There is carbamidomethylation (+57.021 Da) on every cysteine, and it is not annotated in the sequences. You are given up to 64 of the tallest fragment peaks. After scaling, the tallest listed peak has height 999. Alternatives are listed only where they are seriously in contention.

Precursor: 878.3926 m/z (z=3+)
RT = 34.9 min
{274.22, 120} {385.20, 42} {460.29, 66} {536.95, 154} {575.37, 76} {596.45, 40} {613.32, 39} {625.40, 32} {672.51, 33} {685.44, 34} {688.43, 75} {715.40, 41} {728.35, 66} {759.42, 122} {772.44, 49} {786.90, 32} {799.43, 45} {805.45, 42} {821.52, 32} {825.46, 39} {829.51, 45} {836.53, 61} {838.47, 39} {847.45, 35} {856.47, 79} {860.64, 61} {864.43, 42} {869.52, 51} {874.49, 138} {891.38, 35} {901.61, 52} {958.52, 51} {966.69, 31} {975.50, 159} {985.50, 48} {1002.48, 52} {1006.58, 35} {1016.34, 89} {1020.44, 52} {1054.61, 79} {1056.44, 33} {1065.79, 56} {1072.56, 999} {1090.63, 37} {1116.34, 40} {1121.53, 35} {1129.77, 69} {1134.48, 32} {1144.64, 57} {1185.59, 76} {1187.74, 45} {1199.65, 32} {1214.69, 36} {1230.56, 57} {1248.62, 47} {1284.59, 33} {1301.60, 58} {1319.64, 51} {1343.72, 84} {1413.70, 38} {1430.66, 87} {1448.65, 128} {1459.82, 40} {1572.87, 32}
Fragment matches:
ion	m/z
y2	274.22
y4	460.29
y5	575.37
y6	688.43
y7	759.42
y8	874.49
y9	975.50
y10	1072.56
y10++	536.95
b6	613.32
b7	728.35
b8	891.38
b9	1020.44
b10	1134.48
b12	1248.62
b13	1319.64
b14	1448.65
y8-H2O	856.47
y9-NH3	958.52
y10-H2O	1054.61
b14-H2O	1430.66
b15-H2O++	772.44
Top hit: TGSGFYDYENGGAEIPTDAIDADVR (prob. 99%)
Modified residues: none | Molecular formula: C113H165N29O44 | Theoretical neutral mass: 2632.1565 Da | Error: -0.2 ppm | Measured neutral mass: 2632.156 Da

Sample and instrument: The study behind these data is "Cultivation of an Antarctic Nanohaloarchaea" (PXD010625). Sample conditions: run type: fraction series; organism: Candidatus Nanohaloarchaeum antarcticus with Halorubrum lacusprofundi (enrichment co-culture); material: cells (whole cell protein extract); extract: SDS-PAGE gel slice, in-gel trypsin digest; fraction: gel slice 95-175 kDa. Proteolysis was carried out with trypsin. Instrument for these spectra: Orbitrap Fusion Lumos. Fragment m/z values are accurate only to about 0.5.